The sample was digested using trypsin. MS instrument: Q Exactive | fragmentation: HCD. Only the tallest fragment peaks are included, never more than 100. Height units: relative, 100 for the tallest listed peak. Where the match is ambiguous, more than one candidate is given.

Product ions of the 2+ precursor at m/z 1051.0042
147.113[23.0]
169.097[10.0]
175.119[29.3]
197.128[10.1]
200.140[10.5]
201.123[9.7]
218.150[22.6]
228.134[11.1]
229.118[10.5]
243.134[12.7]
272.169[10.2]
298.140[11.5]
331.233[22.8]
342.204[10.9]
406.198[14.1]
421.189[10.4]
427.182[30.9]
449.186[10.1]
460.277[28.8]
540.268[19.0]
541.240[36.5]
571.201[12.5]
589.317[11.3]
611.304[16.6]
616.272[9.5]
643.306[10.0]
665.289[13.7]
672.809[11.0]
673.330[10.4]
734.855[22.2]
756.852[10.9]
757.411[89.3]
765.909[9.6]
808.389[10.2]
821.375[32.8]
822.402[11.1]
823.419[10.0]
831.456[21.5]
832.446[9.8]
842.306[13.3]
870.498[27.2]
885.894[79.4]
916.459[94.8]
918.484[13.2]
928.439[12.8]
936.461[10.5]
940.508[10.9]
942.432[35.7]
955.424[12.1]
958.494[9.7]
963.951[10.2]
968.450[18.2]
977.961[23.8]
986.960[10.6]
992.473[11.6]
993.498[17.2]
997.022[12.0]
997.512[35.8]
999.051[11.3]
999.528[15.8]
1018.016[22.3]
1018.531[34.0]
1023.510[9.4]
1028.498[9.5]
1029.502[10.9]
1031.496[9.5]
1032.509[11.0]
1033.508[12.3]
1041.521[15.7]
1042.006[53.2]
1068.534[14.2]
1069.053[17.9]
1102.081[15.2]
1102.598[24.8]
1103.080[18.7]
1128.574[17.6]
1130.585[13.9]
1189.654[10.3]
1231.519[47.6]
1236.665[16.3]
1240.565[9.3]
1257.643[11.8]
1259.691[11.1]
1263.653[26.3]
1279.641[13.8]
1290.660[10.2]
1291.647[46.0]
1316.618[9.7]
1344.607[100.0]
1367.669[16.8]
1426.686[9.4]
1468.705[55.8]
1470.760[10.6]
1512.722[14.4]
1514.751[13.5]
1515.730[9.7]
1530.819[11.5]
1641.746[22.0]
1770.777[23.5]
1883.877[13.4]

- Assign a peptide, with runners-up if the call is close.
  PGDGEDRDLFELPAEELAK
Estimated probability: 99%

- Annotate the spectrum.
  y1 (147.11), int(PA) (169.10), y2-18 (200.14), y2-17 (201.12), y2 (218.15), int(DL) (229.12), int(EL) (243.13), int(PAE) (298.14), y3 (331.23), int(PAEE) (427.18), y4 (460.28), int(PAEEL) (540.27), b6 (571.20), y5 (589.32), int(PAEELA) (611.30), b11^2+ (616.27), b12^2+ (672.81), b14^2+ (756.85), y7 (757.41), y13^2+ (765.91), b15^2+ (821.38), y14^2+ (823.42), y8 (870.50), b16^2+ (885.89), y16^2+ (916.46), b17^2+ (942.43), b9 (955.42), b18^2+ (977.96), y9 (999.53), p-18^2+ (1042.01), y10-18 (1128.57), b11 (1231.52), y11 (1259.69), a12 (1316.62), b12 (1344.61), b14 (1512.72), y13 (1530.82), b15 (1641.75), b16 (1770.78), b17 (1883.88)

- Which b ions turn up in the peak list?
  b6, b9, b11, b12, b14, b15, b16, b17 and b18.